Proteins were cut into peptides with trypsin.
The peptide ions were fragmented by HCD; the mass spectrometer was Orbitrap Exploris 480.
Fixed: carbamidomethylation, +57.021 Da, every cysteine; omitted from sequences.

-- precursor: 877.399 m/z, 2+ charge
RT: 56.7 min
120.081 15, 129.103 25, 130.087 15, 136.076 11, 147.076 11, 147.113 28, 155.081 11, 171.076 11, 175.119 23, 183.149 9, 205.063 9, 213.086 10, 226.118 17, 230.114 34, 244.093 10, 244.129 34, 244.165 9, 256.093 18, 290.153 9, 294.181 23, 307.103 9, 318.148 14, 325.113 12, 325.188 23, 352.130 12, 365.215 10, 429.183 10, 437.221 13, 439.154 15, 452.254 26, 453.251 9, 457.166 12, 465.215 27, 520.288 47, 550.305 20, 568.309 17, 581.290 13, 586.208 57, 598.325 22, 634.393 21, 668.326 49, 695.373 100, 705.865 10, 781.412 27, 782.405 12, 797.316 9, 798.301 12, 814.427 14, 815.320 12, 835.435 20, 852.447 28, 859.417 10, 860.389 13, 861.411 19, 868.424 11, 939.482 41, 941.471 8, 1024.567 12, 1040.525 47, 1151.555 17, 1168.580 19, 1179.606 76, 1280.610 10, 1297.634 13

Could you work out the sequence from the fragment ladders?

For the precursor at m/z 877.399 in charge state 2+, the neutral mass is 1752.783 Da.

From the C-terminus, the y series, with water plus one proton (19.018) as its origin:
y1 147.113: +128.095 = K
y2 294.181: +147.068 = F
y3 365.215: +71.034 = A
y4 452.254: +87.039 = S
y5 581.290: +129.036 = E
y6 668.326: +87.036 = S
y7 781.412: +113.086 = L/I
y8 852.447: +71.035 = A
y9 939.482: +87.035 = S
y10 1040.525: +101.043 = T
y11 1168.580: +128.055 = Q
y12 1297.634: +129.054 = E
Delta mass, final y ion to intact peptide (MH+): 456.16 = an open gap

b ions in order from the N-terminus, measured from a proton (1.007):
b(n) 256.093: +255.086 = an open gap
b(n) 457.166: +201.073 = a gap that could be N + S
b(n) 586.208: +129.042 = E
b(n) 815.320: +229.112 = a gap that could be Q + T

These singly charged ions give only part of the sequence: <gap 255.086><gap 201.073>EQTSALSESAFK. Leu and Ile weigh the same, so both are written L.

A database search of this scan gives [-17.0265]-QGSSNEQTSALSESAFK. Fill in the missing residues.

[-17.0265]-QGS weighs 255.086, for the gap of 255.086.
SN weighs 201.075, for the gap of 201.073.
Peptide mass: 1752.780 Da (calculated).

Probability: 0.99
Interpreted peaks: 120.081 = immonium F; 129.103 = y1-H2O; 130.087 = y1-NH3; 147.113 = y1; 230.114 = int QT; 244.093 = int NE; 256.093 = b3; 294.181 = y2; 325.113 = b4-H2O; 365.215 = y3; 439.154 = b5-H2O; 452.254 = y4; 457.166 = b5; 581.290 = y5; 586.208 = b6; 668.326 = y6; 781.412 = y7; 797.316 = b8-H2O; 798.301 = b8-NH3; 815.320 = b8; 835.435 = y8-NH3; 852.447 = y8; 939.482 = y9; 1040.525 = y10; 1151.555 = y11-NH3; 1168.580 = y11; 1280.610 = y12-NH3; 1297.634 = y12